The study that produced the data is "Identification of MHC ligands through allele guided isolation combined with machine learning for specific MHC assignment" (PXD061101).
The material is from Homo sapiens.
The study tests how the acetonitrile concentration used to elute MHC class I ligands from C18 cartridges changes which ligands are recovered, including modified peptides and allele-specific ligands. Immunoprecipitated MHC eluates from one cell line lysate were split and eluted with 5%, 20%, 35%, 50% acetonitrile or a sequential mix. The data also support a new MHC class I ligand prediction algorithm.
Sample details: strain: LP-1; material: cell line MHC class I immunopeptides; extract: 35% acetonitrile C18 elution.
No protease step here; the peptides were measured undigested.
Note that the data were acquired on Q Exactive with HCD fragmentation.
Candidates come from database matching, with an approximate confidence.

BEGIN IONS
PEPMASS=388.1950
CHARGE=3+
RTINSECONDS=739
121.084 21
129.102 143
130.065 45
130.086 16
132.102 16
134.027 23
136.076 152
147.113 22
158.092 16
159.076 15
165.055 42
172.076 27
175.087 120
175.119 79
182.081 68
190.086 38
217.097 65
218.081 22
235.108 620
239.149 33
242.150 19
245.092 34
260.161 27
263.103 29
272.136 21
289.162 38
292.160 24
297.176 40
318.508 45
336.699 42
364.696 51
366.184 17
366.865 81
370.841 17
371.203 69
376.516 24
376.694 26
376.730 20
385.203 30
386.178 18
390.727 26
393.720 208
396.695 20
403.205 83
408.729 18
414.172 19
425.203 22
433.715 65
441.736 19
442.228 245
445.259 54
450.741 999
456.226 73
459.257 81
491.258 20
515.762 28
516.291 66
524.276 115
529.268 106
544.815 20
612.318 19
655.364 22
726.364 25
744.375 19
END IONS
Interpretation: DFNNRLNNR
Assignment confidence: 99%
Mods: none
Formula: C47H75N19O16
Precursor mass error: -0.6 ppm
Share of listed intensity explained: 58%
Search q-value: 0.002
Protein: Mitochondrial disaggregase (CLPB, Q9H078)
Position in protein: 253-261
Order not shown by the fragments: none
Fragment ions: y7++ = 450.741 | a2 = 235.108 | y7-NH3++ = 442.228 | y6++ = 393.720 | y8++ = 524.276 | y3 = 403.205 | y1 = 175.119 | y4 = 516.291 | y5++ = 336.699 | y2 = 289.162 | b2-H2O = 245.092 | y6-NH3++ = 385.203 | b2 = 263.103 | y8-NH3++ = 515.762 | y5-NH3 = 655.364 | y2-NH3 = 272.136 | y3-NH3 = 386.178 | y1-NH3 = 158.092